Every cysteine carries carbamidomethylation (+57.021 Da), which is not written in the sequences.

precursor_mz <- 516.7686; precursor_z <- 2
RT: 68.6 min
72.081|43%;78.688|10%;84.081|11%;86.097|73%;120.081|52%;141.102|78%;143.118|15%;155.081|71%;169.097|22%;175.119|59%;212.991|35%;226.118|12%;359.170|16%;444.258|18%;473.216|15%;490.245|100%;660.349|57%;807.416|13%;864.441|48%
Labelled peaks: 175.119 = y(1) +R, 490.245 = y(4) +PSM, 660.349 = y(6) +GI, 807.416 = y(7) +F, 864.441 = y(8) +G, 169.097 = b(2) +AP, 226.118 = b(3) +G, 473.216 = y(4)-NH3, 141.102 = a(2), 155.081 = PG internal, 359.170 = PGFG internal, 86.097 = imm L/I, 120.081 = imm F
Top hit: APGFGIPSMR 99%
Modifications: none
Calculated mass: 1031.5222 Da
Precursor error: +0.4 ppm
Explained intensity: 82%
Source protein: Pyruvate dehydrogenase (Acetyl-transferring) E1 component subunit alpha (pdhA, A0A2T7WL44)
Protein positions: 208-217
Neutral mass: 1031.523 Da

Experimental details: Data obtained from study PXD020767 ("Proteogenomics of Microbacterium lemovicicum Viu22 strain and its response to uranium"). Organism(s): Microbacterium sp. LEw-1055. The sample: strain: Viu22. Proteins were digested with trypsin. The experiment used Q Exactive HF as its mass spectrometer.